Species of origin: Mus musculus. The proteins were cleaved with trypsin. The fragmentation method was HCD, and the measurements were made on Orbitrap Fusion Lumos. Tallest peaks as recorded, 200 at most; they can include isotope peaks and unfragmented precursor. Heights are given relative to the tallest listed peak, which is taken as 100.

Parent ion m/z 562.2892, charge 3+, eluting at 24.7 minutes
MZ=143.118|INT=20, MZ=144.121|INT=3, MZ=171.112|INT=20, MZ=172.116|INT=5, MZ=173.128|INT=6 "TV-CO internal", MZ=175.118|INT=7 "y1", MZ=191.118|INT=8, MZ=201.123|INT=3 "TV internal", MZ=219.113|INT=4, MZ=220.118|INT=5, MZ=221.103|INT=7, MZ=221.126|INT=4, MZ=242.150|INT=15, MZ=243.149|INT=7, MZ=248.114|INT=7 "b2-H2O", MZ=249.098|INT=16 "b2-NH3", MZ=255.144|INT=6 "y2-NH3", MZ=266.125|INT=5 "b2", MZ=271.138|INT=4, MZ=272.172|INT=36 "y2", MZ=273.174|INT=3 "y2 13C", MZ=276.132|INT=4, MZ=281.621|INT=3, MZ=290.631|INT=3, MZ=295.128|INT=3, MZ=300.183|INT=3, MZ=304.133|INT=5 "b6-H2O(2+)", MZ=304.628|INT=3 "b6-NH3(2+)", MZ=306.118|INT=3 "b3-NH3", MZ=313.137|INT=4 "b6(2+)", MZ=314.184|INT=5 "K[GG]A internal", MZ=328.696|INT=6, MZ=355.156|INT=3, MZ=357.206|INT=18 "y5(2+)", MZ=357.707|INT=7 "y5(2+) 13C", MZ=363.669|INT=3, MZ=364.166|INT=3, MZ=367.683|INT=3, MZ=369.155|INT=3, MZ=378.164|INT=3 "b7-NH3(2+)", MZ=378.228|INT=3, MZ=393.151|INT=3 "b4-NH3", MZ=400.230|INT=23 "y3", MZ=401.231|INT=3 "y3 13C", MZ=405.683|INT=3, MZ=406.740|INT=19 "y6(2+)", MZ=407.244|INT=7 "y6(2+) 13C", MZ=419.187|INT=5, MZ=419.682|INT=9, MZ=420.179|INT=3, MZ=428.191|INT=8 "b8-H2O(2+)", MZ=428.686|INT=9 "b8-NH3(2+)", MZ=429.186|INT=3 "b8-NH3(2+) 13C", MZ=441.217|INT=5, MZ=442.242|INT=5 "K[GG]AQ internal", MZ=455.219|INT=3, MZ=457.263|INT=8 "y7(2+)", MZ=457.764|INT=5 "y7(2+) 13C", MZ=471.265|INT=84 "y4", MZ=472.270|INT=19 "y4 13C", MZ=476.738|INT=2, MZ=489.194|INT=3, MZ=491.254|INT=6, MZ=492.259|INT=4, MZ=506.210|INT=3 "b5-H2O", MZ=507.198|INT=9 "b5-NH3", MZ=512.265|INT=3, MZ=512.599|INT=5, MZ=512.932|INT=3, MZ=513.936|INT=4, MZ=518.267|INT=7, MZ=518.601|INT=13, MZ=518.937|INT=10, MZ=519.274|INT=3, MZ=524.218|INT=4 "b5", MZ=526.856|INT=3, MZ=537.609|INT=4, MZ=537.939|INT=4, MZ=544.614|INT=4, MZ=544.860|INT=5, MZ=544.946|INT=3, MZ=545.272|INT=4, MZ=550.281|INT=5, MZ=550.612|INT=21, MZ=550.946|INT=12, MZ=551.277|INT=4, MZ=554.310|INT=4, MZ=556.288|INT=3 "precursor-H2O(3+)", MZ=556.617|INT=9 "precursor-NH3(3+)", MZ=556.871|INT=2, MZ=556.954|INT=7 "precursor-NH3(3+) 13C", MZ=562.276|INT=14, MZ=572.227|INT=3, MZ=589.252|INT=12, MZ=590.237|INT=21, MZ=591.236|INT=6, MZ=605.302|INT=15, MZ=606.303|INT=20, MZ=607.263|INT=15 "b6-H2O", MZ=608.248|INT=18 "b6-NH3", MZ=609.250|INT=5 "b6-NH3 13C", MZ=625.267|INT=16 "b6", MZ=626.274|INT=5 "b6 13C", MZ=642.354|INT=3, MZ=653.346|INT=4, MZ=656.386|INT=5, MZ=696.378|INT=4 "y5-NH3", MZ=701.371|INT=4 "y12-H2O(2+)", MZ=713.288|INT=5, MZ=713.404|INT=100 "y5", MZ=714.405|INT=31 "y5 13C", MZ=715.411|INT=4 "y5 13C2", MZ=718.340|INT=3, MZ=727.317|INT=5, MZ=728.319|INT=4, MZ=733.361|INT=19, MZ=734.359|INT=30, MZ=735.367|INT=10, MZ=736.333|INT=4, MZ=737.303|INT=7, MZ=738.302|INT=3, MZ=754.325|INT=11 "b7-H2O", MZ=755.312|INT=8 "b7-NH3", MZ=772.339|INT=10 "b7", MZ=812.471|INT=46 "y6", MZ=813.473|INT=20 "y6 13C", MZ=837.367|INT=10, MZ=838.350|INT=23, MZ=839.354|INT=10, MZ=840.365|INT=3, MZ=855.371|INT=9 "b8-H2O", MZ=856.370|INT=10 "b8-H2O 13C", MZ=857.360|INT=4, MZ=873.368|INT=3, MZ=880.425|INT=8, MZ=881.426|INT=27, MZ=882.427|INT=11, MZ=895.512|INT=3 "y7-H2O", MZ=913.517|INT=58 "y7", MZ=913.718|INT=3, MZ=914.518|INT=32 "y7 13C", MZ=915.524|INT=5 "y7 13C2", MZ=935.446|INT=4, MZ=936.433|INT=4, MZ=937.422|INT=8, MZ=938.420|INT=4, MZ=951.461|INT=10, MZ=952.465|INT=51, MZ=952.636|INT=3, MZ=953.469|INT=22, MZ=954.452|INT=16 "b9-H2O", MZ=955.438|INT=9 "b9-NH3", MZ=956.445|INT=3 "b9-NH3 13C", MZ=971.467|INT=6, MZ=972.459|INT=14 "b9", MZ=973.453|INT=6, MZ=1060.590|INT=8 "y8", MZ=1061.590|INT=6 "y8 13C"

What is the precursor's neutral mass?
1683.846 Da, from (m/z − 1.00728) × 3.

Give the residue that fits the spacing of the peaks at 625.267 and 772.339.
Gap: 147.072 | Match: phenylalanine (F) | Residue mass: 147.068

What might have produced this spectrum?
QHGSNTFTVK[GG]AQPR (99%)
Apparently also in the isolation window: AVAFQNSQTR [z=2] - b2 171.112, b3 242.150, y4 491.254, y5 605.302, y6 733.361, y7 880.425, y8 951.461